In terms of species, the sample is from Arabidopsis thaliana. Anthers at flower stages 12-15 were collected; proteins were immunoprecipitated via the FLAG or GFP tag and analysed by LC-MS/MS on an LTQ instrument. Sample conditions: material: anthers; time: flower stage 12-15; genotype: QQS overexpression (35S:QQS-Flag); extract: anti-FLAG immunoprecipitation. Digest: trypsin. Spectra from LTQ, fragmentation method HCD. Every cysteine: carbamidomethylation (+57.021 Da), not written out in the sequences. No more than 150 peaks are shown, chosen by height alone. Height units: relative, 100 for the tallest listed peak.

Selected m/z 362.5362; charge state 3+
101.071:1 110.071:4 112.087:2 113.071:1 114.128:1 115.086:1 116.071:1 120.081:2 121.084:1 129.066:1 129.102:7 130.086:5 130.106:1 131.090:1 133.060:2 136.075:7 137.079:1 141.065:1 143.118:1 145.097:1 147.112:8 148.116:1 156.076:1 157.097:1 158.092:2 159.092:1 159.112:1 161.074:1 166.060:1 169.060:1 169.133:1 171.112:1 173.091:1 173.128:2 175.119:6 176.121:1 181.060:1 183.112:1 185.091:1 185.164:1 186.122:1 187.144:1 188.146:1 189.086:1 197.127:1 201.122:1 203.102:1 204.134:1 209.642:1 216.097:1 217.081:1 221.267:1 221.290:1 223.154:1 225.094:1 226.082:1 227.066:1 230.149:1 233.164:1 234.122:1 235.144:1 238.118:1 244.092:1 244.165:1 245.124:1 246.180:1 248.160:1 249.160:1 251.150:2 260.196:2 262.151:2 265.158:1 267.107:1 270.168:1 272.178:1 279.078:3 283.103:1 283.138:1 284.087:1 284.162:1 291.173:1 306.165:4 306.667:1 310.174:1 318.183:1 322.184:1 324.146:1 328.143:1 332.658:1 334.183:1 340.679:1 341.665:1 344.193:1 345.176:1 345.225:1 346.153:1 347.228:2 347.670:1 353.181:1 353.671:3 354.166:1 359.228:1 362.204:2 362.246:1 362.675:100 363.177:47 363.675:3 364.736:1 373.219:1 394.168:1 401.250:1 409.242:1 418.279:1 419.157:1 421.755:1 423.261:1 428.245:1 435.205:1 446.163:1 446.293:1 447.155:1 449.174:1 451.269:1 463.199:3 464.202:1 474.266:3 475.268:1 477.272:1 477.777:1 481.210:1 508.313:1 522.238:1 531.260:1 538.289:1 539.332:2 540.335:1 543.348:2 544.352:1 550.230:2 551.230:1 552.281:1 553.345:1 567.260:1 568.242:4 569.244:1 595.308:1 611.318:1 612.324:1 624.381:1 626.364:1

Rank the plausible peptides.
DQNGKPVSLK
Conf.: almost certain, 99%

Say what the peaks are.
  101.071 immonium Q
  129.102 y1-18
  130.086 y1-17
  130.106 y1-18+i
  131.090 y1-17+i
  147.112 y1
  148.116 y1+i
  216.097 a2
  226.082 b2-18
  227.066 b2-17
  244.092 b2
  260.196 y2
  272.178 y5^2
  347.228 y3
  364.736 y7^2
  421.755 y8^2
  446.293 y4
  477.272 y9-17^2
  477.777 y9-17^2+i
  543.348 y5
  544.352 y5+i